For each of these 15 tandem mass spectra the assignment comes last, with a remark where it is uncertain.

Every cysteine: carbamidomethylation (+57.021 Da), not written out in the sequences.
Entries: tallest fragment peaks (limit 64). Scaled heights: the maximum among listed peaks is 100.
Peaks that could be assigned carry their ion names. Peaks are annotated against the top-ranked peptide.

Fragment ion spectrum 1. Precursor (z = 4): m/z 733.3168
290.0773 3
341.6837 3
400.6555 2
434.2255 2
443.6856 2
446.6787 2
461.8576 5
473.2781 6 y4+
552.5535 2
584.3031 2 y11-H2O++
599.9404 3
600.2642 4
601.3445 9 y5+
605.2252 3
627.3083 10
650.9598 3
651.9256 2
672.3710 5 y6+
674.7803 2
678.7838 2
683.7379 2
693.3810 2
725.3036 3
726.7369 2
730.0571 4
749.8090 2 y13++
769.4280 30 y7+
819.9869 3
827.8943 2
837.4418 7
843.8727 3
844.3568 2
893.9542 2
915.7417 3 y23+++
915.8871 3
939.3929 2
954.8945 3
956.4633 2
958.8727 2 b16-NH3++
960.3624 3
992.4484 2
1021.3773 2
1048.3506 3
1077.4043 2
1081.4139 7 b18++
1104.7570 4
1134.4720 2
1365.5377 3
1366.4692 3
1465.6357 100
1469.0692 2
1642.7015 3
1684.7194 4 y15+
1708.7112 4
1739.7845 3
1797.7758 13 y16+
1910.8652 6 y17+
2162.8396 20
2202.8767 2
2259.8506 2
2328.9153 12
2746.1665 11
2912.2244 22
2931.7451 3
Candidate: GQCEKCQEILSVDCSTNNPAQANLR + a calcium ion in place of two protons (+37.947 Da) (site open) (0.40) / something else (0.60)

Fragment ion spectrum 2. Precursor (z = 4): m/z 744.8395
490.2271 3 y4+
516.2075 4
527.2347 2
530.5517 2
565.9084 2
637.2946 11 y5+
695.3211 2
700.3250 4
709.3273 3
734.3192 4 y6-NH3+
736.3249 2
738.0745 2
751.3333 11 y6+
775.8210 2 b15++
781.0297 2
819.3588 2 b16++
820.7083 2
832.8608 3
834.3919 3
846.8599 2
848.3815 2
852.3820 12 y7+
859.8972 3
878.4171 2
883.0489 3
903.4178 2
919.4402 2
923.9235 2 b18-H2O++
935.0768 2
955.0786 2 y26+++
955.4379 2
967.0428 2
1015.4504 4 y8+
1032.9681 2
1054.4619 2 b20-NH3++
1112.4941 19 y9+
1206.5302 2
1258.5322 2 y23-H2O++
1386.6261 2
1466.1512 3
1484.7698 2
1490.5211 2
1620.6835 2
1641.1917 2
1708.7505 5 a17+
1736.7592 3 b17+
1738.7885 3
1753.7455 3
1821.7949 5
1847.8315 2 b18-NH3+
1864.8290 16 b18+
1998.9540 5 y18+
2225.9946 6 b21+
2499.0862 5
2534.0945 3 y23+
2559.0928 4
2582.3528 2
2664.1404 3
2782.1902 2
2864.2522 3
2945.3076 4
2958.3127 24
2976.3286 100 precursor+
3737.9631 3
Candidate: LSLEGDHSTPPSAYGSVKPYTNFDAER plus a potassium ion in place of a proton (+37.956 Da), site not determined (0.40) / something else (0.60)

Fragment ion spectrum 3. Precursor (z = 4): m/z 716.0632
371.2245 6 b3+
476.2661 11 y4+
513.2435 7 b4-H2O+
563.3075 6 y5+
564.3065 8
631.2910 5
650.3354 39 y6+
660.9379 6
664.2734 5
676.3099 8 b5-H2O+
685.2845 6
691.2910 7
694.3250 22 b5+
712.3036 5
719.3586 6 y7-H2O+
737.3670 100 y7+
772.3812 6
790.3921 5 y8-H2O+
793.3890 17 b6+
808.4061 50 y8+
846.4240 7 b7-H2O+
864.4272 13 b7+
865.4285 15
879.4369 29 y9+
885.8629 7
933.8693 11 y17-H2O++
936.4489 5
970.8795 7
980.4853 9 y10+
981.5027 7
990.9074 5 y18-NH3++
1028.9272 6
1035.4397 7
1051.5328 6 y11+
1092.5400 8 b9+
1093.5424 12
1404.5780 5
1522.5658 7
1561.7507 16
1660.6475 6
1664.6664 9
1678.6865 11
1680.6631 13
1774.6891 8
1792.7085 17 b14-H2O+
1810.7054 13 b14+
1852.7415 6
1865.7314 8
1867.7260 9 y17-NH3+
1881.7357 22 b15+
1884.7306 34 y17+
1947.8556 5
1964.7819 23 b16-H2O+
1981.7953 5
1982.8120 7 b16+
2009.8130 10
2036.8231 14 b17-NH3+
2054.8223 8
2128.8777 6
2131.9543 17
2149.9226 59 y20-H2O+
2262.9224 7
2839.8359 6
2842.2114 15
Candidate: EKLCYVALDFEQEM[Oxidation]ATAASSSSLEK with a calcium ion in place of two protons (+37.947 Da) (unlocalised) (0.90)

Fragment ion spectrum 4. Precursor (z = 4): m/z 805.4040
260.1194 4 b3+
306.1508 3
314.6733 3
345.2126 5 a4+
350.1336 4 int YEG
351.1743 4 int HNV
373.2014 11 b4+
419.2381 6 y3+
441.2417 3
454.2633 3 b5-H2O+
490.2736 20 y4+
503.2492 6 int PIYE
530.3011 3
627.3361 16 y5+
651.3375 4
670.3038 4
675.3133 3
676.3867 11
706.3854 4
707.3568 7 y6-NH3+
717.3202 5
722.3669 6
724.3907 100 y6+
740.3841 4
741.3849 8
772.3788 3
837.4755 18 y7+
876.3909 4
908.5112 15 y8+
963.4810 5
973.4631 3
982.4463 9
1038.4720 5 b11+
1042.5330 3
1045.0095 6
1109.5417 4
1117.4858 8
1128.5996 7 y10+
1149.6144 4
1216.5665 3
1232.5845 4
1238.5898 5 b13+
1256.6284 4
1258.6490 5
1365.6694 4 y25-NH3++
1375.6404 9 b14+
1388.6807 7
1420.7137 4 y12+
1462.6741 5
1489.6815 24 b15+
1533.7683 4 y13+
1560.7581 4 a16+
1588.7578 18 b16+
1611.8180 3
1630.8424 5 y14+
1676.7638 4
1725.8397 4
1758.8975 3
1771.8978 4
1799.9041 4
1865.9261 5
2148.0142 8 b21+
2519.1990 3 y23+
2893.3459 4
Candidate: TTGIVLDSGDGVTHNVPIYEGYALPHAIMR with a sodium ion in place of a proton (+21.982 Da); the site is not settled (0.90)

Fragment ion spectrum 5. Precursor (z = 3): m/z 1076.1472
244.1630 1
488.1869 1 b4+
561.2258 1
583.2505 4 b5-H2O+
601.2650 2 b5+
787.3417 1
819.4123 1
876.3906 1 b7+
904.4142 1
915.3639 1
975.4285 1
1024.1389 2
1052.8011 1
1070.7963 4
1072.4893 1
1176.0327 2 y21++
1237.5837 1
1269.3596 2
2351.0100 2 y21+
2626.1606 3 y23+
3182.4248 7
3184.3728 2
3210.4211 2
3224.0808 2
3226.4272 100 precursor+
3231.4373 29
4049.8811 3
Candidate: CPETLFQPSFIGMESAGIHETTYNSIMK, carrying a calcium ion in place of two protons (+37.947 Da) at an undetermined site (0.40) / something else (0.60)

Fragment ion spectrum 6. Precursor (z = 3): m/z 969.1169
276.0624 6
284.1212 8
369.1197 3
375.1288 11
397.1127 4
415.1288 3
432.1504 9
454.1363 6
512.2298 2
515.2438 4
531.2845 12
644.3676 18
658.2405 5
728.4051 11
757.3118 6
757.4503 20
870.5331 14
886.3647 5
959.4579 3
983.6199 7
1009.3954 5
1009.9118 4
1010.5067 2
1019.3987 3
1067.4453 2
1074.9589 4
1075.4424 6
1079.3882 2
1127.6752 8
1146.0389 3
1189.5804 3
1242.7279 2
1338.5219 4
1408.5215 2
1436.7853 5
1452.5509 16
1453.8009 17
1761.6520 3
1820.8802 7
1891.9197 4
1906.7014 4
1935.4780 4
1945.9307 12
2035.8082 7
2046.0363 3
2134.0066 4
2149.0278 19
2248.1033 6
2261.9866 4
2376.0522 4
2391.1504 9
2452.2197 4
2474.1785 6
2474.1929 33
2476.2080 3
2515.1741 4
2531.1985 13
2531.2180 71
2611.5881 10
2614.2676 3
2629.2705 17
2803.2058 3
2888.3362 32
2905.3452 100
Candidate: none found

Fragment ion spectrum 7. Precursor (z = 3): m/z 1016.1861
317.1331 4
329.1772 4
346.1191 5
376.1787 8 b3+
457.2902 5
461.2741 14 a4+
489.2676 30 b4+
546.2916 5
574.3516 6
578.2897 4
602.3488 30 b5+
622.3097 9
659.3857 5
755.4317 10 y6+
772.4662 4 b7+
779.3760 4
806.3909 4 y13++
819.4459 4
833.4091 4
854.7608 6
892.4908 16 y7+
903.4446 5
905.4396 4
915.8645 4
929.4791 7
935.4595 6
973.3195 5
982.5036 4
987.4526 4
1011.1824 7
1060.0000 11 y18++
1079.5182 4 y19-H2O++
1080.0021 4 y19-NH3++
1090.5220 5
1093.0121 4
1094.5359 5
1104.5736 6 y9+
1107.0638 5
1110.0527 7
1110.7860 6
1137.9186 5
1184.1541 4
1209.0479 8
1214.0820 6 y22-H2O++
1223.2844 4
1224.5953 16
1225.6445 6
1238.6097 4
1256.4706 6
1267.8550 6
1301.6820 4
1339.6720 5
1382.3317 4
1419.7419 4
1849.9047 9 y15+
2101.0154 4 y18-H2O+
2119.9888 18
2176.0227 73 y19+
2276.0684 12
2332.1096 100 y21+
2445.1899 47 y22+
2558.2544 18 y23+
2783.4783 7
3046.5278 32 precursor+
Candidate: FDLLILGVGPDGHTCSLFPDHPLLQER (0.90)
Molecular formula: C138H212N36O40S; Cleavage: one end was not made by the enzyme

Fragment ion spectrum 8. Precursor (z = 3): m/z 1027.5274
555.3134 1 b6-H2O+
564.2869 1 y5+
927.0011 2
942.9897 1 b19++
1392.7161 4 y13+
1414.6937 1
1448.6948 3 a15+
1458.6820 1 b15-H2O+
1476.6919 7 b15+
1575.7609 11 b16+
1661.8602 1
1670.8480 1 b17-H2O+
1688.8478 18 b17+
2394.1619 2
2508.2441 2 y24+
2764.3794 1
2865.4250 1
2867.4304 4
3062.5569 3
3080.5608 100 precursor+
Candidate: TLTGTVIDSGDGVTHVIPVAEGYVIGSCIK with a sodium ion in place of a proton (+21.982 Da); the site is not settled (0.40) / something else (0.60)

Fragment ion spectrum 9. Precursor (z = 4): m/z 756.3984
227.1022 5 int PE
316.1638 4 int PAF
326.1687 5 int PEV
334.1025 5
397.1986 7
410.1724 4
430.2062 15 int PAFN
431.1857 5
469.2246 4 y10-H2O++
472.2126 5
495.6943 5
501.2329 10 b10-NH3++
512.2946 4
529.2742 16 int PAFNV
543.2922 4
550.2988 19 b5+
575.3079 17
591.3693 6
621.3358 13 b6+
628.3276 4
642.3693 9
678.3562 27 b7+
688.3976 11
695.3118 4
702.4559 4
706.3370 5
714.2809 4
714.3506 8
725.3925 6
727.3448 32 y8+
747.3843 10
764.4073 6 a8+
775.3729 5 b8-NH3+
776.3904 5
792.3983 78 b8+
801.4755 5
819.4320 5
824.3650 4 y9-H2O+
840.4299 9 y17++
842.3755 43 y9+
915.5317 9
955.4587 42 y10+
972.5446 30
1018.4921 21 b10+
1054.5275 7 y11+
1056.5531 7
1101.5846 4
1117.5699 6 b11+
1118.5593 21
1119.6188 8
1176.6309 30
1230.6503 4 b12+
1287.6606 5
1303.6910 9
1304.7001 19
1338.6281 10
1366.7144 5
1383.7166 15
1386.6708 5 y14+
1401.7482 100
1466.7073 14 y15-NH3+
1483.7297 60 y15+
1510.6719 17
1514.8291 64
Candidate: HIADLAGNPEVILPVPAFNVIN[Deamidated]GGSHAGNK (0.90)
Molecular formula: C135H212N38O41

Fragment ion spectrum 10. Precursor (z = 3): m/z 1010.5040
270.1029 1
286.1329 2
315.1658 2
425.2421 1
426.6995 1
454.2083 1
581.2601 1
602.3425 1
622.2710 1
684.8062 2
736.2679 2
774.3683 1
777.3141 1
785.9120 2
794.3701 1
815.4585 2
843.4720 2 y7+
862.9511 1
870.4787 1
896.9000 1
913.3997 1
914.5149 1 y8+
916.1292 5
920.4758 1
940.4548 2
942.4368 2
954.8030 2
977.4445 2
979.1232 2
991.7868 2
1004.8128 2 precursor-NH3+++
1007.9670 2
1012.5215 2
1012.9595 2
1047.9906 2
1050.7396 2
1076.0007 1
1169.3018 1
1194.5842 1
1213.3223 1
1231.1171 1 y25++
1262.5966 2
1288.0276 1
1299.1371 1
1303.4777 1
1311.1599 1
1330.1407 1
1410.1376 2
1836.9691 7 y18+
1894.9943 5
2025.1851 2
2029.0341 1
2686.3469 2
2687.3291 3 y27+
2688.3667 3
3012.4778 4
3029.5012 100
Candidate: GLDGP[Oxidation]P[Oxidation]GPDGLQGPP[Oxidation]GPP[Oxidation]GTTSVAHGFLITR (0.25) / something else (0.75)

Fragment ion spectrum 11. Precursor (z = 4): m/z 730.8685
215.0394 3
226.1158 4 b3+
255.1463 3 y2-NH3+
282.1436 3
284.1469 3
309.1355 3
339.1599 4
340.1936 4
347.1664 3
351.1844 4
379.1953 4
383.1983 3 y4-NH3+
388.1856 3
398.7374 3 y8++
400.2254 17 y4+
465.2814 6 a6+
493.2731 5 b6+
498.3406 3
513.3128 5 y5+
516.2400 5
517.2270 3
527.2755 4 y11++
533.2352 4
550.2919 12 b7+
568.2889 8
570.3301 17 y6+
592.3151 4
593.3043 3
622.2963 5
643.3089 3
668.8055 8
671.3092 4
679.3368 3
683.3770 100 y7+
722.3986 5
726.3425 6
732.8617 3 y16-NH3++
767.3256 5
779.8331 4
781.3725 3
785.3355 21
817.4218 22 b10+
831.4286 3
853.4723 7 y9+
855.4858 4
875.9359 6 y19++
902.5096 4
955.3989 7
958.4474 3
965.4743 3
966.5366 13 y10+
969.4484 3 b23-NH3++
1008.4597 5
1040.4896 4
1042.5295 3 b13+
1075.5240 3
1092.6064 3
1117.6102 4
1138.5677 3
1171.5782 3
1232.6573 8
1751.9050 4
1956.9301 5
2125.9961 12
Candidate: GPAGPIGPP[Oxidation]GPAGQPGDKGEGGSP[Oxidation]GLP[Oxidation]GIAGPR (0.35) / something else (0.65)

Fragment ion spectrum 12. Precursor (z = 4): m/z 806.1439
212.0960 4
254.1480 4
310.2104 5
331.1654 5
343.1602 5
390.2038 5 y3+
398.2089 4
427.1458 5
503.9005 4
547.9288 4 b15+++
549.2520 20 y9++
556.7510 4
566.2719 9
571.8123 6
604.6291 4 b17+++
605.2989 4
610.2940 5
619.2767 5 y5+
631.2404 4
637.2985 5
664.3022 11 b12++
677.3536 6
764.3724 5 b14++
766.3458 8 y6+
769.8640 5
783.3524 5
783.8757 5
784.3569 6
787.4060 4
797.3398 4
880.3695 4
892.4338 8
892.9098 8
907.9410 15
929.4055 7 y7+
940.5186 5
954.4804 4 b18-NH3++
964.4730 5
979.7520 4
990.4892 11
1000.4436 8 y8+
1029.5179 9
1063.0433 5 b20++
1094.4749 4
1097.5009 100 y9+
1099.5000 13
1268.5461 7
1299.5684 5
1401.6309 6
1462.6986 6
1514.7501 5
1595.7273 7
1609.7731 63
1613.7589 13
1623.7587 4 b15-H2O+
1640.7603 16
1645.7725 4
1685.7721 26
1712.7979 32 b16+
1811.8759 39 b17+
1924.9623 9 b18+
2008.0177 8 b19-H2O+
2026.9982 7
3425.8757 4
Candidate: M[Oxidation]KET[Dehydrated]AEAFLGHNVTNAVITVPAYFNDSQR (0.15) / M[Oxidation]KE[Dehydrated]TAEAFLGHNVTNAVITVPAYFNDSQR (0.10) / M[Oxidation]KETAE[Dehydrated]AFLGHNVTNAVITVPAYFNDSQR (0.10) / something else (0.65)

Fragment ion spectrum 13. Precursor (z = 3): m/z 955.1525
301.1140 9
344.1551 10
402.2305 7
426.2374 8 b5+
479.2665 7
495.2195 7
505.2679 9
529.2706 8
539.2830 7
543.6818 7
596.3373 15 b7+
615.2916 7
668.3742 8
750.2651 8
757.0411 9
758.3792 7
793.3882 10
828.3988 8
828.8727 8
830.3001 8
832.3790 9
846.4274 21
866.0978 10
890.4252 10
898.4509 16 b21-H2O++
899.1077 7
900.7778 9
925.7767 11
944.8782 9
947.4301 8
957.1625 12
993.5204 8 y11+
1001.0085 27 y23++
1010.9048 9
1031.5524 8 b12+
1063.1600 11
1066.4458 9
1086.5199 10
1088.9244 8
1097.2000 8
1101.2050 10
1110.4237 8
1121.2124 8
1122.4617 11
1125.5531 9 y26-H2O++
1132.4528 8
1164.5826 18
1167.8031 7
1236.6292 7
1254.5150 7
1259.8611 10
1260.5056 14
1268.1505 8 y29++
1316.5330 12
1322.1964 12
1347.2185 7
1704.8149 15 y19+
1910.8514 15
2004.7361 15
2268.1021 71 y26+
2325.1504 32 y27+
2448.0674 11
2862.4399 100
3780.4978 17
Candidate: GLTGPIGPP[Oxidation]GPAGAPGDKGEAGPSGPPGPTGAR (0.35) / something else (0.65)

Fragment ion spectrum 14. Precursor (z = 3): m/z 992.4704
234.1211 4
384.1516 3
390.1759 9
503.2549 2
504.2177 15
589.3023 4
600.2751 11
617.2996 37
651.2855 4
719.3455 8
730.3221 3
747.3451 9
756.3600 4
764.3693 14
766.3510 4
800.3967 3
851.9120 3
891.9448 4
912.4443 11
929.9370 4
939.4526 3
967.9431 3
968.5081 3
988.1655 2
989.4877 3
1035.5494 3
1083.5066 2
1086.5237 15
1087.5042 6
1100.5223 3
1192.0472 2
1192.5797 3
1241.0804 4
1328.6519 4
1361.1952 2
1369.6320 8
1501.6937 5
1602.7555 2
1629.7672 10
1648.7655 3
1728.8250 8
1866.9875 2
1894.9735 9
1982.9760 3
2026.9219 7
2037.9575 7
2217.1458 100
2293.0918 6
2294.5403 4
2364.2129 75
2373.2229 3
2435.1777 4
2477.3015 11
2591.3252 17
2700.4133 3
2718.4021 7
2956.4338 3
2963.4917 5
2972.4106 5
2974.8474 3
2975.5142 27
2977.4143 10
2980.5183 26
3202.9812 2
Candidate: unknown

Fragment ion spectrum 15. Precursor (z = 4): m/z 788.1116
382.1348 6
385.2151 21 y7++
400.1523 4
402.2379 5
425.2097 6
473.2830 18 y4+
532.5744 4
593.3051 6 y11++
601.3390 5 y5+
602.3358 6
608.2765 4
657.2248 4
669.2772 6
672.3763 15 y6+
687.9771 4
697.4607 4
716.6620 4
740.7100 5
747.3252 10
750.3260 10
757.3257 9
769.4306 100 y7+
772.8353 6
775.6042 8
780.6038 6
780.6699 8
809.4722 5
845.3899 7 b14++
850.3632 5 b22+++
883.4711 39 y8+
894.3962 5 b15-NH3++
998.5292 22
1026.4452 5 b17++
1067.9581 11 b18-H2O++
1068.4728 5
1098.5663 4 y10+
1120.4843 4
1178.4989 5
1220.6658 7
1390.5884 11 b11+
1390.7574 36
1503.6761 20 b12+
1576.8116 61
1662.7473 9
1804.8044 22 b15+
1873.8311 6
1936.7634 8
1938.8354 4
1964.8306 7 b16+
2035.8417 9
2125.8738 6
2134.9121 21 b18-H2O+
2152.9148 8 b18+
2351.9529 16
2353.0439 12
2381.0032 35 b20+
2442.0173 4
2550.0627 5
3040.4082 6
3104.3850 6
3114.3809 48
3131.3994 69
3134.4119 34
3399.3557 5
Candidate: M[Oxidation]KGQCE[Dehydrated]KCQEILSVDCSTNNPAQANLR (0.15) / M[Oxidation]KGQCEKCQE[Dehydrated]ILSVDCSTNNPAQANLR (0.15) / something else (0.70)

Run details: Sample from Mus musculus. Proteins were subjected to digestion with trypsin. Run on timsTOF Pro. Fragment m/z values are singly charged equivalents where a charge could be assigned, and as recorded otherwise.